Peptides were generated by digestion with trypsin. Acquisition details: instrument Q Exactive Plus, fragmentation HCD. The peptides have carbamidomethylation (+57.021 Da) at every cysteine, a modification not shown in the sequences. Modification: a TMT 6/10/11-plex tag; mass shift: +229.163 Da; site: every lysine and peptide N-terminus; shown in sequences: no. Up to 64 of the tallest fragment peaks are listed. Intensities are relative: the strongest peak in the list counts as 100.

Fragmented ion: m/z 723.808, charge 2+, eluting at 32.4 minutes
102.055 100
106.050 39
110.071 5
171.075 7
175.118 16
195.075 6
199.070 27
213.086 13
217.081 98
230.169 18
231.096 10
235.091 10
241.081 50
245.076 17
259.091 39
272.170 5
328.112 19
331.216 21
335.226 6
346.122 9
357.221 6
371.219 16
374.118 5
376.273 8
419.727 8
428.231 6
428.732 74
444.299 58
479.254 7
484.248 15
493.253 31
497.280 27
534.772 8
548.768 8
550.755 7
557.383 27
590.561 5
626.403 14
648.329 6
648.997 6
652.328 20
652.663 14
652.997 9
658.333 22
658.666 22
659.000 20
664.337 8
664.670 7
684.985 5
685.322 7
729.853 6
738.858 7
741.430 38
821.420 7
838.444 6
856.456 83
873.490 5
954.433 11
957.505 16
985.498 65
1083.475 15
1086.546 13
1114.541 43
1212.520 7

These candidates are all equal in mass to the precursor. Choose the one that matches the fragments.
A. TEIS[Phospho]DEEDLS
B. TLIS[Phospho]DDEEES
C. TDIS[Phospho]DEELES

It is B, TLIS[Phospho]DDEEES.

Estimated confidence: confident
Ions assigned: 102.06 is E immonium, 106.05 is y1, 217.08 is y2-H2O, 230.17 is cleaved tag, 231.10 is int EE-CO, 235.09 is y2, 241.08 is int EE-H2O, 245.08 is int DE, 259.09 is int EE, 331.22 is b1, 346.12 is y3-H2O, 374.12 is int DEE, 444.30 is b2, 557.38 is b3, 626.40 is b4-H3PO4, 741.43 is b5-H3PO4, 856.46 is b6-H3PO4, 954.43 is b6, 985.50 is b7-H3PO4, 1083.48 is b7, 1114.54 is b8-H3PO4, 1212.52 is b8